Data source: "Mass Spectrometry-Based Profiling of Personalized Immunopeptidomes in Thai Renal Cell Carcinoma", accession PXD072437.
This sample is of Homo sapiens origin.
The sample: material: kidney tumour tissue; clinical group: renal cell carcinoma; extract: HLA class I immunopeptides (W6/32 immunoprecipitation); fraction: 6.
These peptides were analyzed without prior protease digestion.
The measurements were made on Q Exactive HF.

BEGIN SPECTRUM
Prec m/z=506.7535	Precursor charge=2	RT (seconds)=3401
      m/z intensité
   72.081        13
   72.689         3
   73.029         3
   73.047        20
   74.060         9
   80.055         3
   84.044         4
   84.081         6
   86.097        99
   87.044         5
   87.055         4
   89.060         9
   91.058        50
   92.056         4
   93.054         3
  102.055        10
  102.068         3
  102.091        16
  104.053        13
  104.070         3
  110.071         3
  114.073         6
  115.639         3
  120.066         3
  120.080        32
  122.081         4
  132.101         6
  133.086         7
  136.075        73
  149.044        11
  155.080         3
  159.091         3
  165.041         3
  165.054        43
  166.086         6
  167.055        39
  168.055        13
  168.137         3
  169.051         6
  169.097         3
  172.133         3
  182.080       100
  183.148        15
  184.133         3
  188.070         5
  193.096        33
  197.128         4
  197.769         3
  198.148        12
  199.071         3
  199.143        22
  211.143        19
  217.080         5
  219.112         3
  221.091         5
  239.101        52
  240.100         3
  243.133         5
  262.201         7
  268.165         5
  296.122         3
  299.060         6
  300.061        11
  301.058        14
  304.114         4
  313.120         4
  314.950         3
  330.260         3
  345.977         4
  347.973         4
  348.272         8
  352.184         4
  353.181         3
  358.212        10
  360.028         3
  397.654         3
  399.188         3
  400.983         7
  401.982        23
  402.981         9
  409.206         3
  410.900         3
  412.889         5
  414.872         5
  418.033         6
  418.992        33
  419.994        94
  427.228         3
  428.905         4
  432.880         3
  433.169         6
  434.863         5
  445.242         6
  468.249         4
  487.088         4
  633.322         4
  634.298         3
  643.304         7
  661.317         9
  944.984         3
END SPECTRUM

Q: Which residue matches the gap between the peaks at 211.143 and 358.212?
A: The two peaks differ by 147.069; this matches phenylalanine (F), residue mass 147.068.

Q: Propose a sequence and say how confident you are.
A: PLFSSELGY
Confidence: very strong, 99%

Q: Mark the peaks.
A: 84.044 imm E-H2O, 86.097 imm L/I, 102.055 imm E, 120.080 imm F, 136.075 imm Y, 182.080 y1, 183.148 a2, 211.143 b2, 221.091 y2-H2O, 239.101 y2, 304.114 int(SSE), 352.184 y3, 358.212 b3, 427.228 b4-H2O, 445.242 b4, 633.322 a6, 643.304 b6-H2O, 661.317 b6